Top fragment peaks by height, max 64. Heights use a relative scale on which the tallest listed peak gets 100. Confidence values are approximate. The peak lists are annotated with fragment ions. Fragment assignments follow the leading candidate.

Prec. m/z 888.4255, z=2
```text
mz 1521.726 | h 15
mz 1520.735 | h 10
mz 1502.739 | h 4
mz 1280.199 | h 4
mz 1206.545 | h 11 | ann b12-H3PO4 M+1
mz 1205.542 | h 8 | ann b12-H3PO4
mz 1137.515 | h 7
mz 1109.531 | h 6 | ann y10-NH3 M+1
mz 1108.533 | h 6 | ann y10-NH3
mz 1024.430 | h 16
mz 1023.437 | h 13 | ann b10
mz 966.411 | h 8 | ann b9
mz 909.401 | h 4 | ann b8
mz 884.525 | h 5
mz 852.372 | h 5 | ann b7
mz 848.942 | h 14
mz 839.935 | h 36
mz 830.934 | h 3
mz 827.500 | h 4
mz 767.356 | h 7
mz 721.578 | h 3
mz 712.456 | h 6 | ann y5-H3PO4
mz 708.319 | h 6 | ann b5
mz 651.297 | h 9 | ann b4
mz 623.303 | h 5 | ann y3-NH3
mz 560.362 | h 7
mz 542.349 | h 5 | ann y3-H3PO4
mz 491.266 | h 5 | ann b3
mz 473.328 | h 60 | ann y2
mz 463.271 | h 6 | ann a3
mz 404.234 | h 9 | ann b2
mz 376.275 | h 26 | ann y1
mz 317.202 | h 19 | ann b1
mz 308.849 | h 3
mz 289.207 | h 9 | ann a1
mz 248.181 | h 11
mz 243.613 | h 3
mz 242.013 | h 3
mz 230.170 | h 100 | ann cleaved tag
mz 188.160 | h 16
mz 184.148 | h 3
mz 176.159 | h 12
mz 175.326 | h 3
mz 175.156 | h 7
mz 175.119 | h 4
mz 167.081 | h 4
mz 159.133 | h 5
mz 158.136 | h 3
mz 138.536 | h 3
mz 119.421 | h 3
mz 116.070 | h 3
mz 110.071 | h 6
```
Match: [TMT6plex]-SSSC[Carbamidomethyl]GSGGGGIS[Phospho]PK[TMT6plex]
Conf.: very strong
Calculated mass: 1774.8327 Da | Error: +2.1 ppm | Bond coverage: 11 of 13 | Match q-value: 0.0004 | Protein match: E3 ubiquitin-protein ligase CHFR (CHFR, Q96EP1) | Taxon: Homo sapiens | Measured neutral mass: 1774.836 Da | Residues the ladder does not order: S6-G7, I11-S12

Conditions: The material is from Homo sapiens. Sample conditions: strain: KKU-213; material: biliary tract cancer cells; extract: IMAC phosphopeptide enrichment. Enzyme: trypsin. Acquisition instrument: Q Exactive.